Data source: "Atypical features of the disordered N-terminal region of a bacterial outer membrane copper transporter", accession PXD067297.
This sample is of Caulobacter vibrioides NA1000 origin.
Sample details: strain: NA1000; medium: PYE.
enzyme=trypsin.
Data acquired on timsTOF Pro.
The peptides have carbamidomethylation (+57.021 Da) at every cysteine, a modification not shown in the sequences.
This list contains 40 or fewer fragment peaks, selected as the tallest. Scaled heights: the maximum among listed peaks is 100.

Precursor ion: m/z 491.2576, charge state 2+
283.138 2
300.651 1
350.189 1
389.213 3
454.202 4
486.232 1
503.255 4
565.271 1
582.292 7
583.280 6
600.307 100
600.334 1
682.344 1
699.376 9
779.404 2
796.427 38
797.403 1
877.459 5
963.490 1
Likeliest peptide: NAPVPNNQK
Estimated confidence: 99%
Modified residues: none
Monoisotopic mass: 980.5039 Da
Mass error: -3.4 ppm
Bonds covered: 5 of 8
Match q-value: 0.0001
Source protein: Deoxyhypusine synthase-like protein (CC_0359, Q9AB72)
Location: 19-27
Residues the ladder does not order: N1-A2, N7-K9
Interpreted peaks: 283.138 is b3; 350.189 is y6 2+; 389.213 is y3; 454.202 is internal PNNQ; 486.232 is y4-NH3; 503.255 is y4; 583.280 is y5-NH3; 600.307 is y5; 682.344 is y6-NH3; 699.376 is y6; 779.404 is y7-NH3; 796.427 is y7